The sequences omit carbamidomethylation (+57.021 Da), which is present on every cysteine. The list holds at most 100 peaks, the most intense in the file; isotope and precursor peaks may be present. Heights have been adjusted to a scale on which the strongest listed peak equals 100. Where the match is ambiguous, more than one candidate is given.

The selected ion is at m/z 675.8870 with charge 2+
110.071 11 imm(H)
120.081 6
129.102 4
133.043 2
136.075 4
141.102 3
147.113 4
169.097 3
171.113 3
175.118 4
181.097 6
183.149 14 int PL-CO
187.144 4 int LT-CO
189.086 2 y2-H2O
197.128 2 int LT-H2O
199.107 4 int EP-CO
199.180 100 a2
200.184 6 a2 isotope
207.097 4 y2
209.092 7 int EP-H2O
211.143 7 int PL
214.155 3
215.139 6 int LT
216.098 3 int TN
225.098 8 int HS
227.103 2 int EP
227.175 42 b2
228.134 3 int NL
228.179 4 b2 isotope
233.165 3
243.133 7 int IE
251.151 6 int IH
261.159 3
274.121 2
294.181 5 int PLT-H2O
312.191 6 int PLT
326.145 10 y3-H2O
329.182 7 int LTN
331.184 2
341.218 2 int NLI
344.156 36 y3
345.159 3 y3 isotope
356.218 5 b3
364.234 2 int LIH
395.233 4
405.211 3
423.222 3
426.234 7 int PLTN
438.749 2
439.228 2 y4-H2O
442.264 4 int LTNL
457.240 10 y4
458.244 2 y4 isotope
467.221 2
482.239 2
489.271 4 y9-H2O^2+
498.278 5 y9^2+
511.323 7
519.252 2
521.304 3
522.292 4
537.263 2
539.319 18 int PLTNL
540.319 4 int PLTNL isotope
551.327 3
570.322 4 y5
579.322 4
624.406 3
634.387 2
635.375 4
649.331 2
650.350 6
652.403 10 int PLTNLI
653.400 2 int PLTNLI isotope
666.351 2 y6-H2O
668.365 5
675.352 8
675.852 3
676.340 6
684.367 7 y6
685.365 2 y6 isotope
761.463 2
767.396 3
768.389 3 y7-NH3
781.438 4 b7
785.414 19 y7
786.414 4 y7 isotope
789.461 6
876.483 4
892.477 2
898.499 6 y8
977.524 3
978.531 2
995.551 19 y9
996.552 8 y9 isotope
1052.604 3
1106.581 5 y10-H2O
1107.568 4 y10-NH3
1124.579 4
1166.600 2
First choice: LIEPLTNLIHST (0.99)
Formula: C61H103N15O19 | Precursor mass error: +2.9 ppm | Bond coverage: 9 of 11 | From protein: AP-3 complex subunit delta-1 (AP3D1, O14617) | Location: 259-270 | Precursor neutral mass: 1349.759 Da | Order not fixed by the main ion series: S11-T12

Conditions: Sample: Homo sapiens. Conditions of this sample: clinical group: histologically normal; time: adult; material: B cells; extract: basic reversed-phase peptide fractionation; method: basic reversed-phase fractionation, LTQ Orbitrap Elite; fraction: 09. Peptides were fragmented with HCD.